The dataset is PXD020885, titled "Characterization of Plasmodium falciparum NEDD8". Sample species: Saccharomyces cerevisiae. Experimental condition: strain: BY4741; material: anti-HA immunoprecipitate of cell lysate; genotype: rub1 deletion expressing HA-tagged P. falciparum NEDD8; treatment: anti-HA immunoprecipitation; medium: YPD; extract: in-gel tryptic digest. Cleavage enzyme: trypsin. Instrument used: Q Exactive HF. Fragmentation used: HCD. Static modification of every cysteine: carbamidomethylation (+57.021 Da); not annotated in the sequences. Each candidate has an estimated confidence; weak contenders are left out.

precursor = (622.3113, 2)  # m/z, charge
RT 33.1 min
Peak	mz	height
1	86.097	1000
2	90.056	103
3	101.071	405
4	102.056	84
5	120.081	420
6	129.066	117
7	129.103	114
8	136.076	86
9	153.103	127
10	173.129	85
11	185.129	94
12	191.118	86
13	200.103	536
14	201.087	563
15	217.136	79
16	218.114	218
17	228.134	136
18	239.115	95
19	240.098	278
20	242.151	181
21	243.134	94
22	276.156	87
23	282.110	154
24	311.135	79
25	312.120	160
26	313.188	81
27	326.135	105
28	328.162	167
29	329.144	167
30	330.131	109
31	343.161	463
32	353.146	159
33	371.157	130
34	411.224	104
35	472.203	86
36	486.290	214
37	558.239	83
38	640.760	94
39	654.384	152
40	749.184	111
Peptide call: LNDLEEALQQA
Estimated confidence: favoured, 70%
Observed mass: 1242.608 Da
Annotated peaks:
86.097,Imm-L/I
90.056,y1+
101.071,Imm-Q
102.056,Imm-E
200.103,y2-H2O+
201.087,y2-NH3+
218.114,y2+
228.134,b2+
312.120,EEA-H2O internal
313.188,ALQ internal
326.135,b3-NH3+
328.162,y3-H2O+
329.144,y3-NH3+
330.131,EEA internal
343.161,b3+
472.203,NDLE internal